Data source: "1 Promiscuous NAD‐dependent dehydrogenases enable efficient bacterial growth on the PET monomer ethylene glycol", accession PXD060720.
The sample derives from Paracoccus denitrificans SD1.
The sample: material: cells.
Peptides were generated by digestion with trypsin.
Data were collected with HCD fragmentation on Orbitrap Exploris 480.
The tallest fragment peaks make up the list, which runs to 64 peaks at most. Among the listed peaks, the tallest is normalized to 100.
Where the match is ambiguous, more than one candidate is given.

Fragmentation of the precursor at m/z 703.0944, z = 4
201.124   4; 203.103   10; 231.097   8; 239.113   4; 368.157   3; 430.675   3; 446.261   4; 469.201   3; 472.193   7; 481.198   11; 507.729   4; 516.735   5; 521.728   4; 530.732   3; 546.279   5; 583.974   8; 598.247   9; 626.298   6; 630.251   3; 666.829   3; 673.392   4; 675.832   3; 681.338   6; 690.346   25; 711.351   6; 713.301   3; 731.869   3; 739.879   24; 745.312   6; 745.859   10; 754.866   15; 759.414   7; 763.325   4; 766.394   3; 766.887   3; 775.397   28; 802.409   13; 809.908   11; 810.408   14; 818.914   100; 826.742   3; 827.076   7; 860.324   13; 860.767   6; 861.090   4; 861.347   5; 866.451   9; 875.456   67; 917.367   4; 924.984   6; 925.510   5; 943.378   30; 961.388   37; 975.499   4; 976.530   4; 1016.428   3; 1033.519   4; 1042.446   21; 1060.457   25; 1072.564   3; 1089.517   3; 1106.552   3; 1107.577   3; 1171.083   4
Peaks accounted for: no assignments
Assignment: unknown